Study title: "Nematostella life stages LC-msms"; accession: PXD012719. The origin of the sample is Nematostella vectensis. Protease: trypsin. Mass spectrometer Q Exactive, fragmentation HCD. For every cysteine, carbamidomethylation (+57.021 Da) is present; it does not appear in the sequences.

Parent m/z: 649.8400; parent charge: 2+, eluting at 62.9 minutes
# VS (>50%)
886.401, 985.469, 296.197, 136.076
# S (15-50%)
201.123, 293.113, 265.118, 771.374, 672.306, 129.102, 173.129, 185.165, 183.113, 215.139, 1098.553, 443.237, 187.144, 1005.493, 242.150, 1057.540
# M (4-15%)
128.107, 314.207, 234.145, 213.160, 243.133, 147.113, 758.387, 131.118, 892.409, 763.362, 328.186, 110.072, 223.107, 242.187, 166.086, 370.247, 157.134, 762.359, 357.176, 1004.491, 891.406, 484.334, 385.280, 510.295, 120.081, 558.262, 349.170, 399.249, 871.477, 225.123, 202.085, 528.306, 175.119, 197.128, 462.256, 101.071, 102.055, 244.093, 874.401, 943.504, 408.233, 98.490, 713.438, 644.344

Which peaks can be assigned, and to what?
175.12 is y1 +R; 443.24 is y4 +NGP; 558.26 is y5 +D; 672.31 is y6 +N; 771.37 is y7 +V; 886.40 is y8 +D; 985.47 is y9 +V; 1098.55 is y10 +I; 201.12 is b2 +VT; 314.21 is b3 +I; 528.31 is b5 +VD; 183.11 is b2-18; 296.20 is b3-18; 510.30 is b5-18; 173.13 is a2; 185.17 is internal IV-28; 187.14 is internal TI-28; 197.13 is internal TI-18; 213.16 is internal IV; 215.14 is internal TI; 328.19 is internal IVD

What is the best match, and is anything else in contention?
VTIVDVNDNGPR, probability 0.99

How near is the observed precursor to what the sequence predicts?
The m/z calculates to 649.8386, so the error is +2.2 ppm.

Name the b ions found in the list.
b2, b3 and b5.